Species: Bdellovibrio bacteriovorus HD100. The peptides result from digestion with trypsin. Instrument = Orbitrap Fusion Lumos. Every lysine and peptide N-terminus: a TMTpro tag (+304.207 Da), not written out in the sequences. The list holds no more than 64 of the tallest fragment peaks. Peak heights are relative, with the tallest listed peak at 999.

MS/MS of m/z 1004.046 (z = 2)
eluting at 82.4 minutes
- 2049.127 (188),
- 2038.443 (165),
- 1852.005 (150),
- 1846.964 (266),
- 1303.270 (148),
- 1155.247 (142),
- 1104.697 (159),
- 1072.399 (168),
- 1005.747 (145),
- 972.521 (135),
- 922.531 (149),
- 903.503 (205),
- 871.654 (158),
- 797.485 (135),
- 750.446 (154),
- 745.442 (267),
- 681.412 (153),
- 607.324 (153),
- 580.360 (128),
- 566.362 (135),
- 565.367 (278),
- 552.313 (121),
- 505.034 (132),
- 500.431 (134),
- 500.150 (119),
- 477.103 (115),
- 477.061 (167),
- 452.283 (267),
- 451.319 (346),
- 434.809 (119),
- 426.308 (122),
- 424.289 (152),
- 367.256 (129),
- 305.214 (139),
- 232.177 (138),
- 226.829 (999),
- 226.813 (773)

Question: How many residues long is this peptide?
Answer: 12 amino acid residues.

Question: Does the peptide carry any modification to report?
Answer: The answer is no.

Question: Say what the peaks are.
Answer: 451.319 y1, 580.360 y2, 681.412 y3, 452.283 b1, 565.367 b2, 750.446 b4, 922.531 b6, 424.289 a1, 305.214 cleaved tag

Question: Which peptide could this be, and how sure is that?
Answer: FLGQTAWSMTEK (confidence 99%)

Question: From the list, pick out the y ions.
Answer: y1, y2 and y3.